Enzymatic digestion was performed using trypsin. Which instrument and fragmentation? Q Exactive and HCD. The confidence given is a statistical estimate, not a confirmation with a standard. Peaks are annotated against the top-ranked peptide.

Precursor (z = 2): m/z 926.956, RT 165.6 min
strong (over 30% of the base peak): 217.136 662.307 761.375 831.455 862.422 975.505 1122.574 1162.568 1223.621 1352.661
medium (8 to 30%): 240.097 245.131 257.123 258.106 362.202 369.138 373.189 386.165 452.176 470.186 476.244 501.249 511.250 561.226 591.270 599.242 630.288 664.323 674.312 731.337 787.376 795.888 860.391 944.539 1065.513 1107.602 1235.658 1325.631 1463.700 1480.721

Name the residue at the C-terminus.
Residue: lysine (K).

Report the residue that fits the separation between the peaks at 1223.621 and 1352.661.
Gap of 129.040 observed, consistent with residue mass 129.043 for glutamate (E).

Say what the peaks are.
y4+	362.202
y5+	476.244
y6+	591.270
y7+	662.307
y8+	761.375
y9+	862.422
y10+	975.505
y11+	1122.574
y12+	1223.621
y13+	1352.661
y14+	1480.721
b2+	245.131
b3+	373.189
b4+	501.249
b5+	630.288
b6+	731.337
y14-NH3+	1463.700
y15-H2O++	795.888
b7-H2O+	860.391
a2+	217.136
QE-H2O internal	240.097
QQ internal	257.123
QE internal	258.106
QQE internal	386.165

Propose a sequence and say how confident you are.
{"MIQQETFLTVADNSGAK": "confident"}